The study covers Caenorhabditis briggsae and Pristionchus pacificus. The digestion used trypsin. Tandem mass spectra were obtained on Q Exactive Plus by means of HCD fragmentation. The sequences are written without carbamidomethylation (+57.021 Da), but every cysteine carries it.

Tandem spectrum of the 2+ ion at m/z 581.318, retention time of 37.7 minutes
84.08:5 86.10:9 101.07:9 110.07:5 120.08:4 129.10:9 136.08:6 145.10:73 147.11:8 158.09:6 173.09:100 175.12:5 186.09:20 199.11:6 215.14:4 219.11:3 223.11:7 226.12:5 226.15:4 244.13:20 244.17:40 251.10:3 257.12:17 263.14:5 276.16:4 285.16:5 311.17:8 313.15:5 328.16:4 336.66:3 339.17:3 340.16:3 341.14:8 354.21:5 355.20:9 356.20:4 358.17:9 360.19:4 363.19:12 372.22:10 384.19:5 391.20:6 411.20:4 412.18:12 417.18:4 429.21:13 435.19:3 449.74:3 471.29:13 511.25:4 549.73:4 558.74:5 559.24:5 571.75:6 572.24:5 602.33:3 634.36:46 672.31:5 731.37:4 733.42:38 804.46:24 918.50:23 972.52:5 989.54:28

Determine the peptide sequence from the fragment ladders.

The precursor m/z of 581.318 at charge 2+ translates to a neutral mass of 1160.621 Da.

y series, C-terminal end first, starting from the mass of water plus a proton (19.018):
y1 147.11: +128.09 = K
y2 244.17: +97.06 = P
y3 372.22: +128.05 = Q
y4 471.29: +99.07 = V
y5 634.36: +163.07 = Y
y6 733.42: +99.06 = V
y7 804.46: +71.04 = A
y8 918.50: +114.04 = N
y9 989.54: +71.04 = A
MH+ exceeds the last y ion by 172.09, corresponding to possibly A + T

b series, reading in from the N-terminus, initial value a proton (1.007):
b2 173.09: +172.08 = possibly A + T
b3 244.13: +71.04 = A
b4 358.17: +114.04 = N
b5 429.21: +71.04 = A

Result: <gap 172.08>ANAVYVQPK, incomplete where a mass is shown.

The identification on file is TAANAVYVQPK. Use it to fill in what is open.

172.08 = TA (calculated 172.085)
The whole peptide comes to 1160.619 Da, against 1160.621 measured.

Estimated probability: 99%
Assigned peaks: 173.09 b2, 145.10 a2, 634.36 y5, 244.17 y2, 733.42 y6, 989.54 y9, 804.46 y7, 918.50 y8, 244.13 b3, 186.09 internal AN, 257.12 internal AAN, 429.21 b5, 471.29 y4, 412.18 b5-NH3, 372.22 y3, 129.10 y1-H2O, 355.20 y3-NH3, 101.07 Q immonium, 358.17 b4, 147.11 y1, 341.14 b4-NH3, 136.08 Y immonium, 158.09 internal AN-CO, 391.20 internal YVQ, 354.21 y3-H2O, 263.14 internal VY, 84.08 K-NH3 immonium, 285.16 internal NAV, 972.52 y9-NH3, 226.12 b3-H2O, 356.20 internal ANAV, 411.20 b5-H2O, 511.25 b6-NH3, 328.16 internal AANA, 226.15 y2-H2O, 340.16 b4-H2O